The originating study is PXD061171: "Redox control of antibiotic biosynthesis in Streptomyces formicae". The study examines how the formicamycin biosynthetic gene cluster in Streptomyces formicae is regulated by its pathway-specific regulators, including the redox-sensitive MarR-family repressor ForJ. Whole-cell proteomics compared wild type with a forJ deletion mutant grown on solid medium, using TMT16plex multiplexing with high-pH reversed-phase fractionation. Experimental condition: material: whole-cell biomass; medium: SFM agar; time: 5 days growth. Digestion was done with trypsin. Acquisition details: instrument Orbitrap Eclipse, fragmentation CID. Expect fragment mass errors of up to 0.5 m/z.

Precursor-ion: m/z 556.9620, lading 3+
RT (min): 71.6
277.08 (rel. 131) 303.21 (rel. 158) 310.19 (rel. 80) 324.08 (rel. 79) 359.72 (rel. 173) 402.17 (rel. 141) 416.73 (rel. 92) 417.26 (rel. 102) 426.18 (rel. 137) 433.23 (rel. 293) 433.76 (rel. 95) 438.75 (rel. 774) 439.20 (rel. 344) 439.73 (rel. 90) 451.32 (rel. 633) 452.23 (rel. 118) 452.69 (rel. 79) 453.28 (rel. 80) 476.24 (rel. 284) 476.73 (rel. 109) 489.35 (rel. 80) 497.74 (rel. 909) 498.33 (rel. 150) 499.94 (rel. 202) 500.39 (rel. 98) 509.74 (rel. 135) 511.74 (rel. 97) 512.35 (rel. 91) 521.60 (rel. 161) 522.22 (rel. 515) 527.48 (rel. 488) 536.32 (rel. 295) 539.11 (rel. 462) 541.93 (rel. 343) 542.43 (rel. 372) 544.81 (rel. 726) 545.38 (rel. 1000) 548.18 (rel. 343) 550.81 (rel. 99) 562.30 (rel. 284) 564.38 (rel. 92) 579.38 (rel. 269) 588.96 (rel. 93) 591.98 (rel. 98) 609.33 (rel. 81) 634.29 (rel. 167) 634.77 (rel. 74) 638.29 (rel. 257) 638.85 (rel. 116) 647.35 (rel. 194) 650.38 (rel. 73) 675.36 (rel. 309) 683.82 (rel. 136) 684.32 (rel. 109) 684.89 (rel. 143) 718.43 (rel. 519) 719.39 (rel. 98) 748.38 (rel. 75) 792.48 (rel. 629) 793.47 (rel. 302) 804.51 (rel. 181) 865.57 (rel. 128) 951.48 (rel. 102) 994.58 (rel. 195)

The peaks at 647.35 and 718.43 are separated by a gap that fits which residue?
A gap of 71.08 fits alanine (A), residue mass 71.04.

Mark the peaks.
303.21 = y2 +QR | 402.17 = y3 +V | 562.30 = y4 +C(+57.02) | 675.36 = y5 +L | 804.51 = y6 +E | 951.48 = y7 +F | 476.24 = y7++ | 511.74 = y8++ +A | 548.18 = b2 +(+304.21)-QD | 647.35 = b3 +V | 718.43 = b4 +A | 865.57 = b5 +F | 994.58 = b6 +E | 497.74 = b6++ | 634.29 = b8++ +LC(+57.02) | 683.82 = b9++ +V | 748.38 = b10++ +Q | 545.38 = b7-H2O++ | 433.23 = b1 or b5++ | 719.39 = b4 13C

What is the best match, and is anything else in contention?
(+304.21)-QDVAFELC(+57.02)VQR, 99%

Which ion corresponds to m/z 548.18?
m/z 548.18 represents b2, namely the first 2 residues (QD), charge 1+.

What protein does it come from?
Catalase (KY5_1531c, A0A291Q4C0), residues 250 to 260.

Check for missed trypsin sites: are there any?
No.